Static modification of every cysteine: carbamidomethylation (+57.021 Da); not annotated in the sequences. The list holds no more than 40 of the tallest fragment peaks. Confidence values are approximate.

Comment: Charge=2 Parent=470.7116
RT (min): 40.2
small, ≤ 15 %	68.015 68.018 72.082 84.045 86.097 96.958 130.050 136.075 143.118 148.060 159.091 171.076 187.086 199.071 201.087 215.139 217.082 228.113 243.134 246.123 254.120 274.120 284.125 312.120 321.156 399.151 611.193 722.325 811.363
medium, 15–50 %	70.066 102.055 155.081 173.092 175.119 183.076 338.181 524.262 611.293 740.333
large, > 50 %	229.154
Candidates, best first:
* EAESWYR [99%]
PTMs: none
Elemental formula: C42H57N11O14
Monoisotopic mass: 939.4086 Da
Residues the ladder does not order: E1-A2
Marked peaks: 175.119 [y1], 338.181 [y2], 524.262 [y3], 611.293 [y4], 740.333 [y5], 201.087 [b2], 321.156 [y2-NH3], 722.325 [y5-H2O], 183.076 [b2-H2O], 312.120 [b3-H2O], 399.151 [b4-H2O], 102.055 [a1], 173.092 [a2], 199.071 [ES-H2O internal], 217.082 [ES internal], 246.123 [SW-CO internal], 274.120 [SW internal], 84.045 [imm(E-H2O)], 136.075 [imm(Y)], 159.091 [imm(W)]

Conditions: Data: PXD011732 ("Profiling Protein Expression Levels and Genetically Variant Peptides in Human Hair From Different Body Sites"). The sample analysed here came from Homo sapiens. The enzyme used for digestion was trypsin. Instrument: Q Exactive; fragmentation: HCD.